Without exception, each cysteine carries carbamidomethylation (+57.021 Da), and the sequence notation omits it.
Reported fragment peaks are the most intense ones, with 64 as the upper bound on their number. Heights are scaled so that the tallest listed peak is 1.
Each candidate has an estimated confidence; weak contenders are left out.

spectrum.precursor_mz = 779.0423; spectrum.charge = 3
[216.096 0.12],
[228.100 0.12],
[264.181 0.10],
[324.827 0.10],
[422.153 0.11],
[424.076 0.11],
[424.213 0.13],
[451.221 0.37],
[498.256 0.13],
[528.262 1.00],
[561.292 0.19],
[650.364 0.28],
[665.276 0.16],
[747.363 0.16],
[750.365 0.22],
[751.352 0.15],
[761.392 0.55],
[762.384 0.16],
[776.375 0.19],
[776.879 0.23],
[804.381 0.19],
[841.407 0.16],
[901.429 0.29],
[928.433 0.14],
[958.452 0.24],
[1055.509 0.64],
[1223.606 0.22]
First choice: SSGTAPAPASPSTPAPGPGGEAESVR - strong, 90%
Modifications: none; Formula: C97H155N29O38; Calculated mass: 2334.1088 Da; Explained intensity: 51%; Bonds covered: 7 of 25; Taxon: Rattus norvegicus; Measured neutral mass: 2334.105 Da; Order not shown by the fragments: S1-T13, P14-A15, G20-E21, A22-R26
Assignments: 561.292 [y5] | 747.363 [y7] | 804.381 [y8] | 901.429 [y9] | 451.221 [y9^2] | 958.452 [y10] | 1055.509 [y11] | 528.262 [y11^2] | 1223.606 [y13]

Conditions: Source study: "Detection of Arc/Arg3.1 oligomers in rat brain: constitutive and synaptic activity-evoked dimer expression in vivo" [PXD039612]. Sample origin: Rattus norvegicus. The protease used was trypsin. Acquisition: HCD on Orbitrap Exploris 480.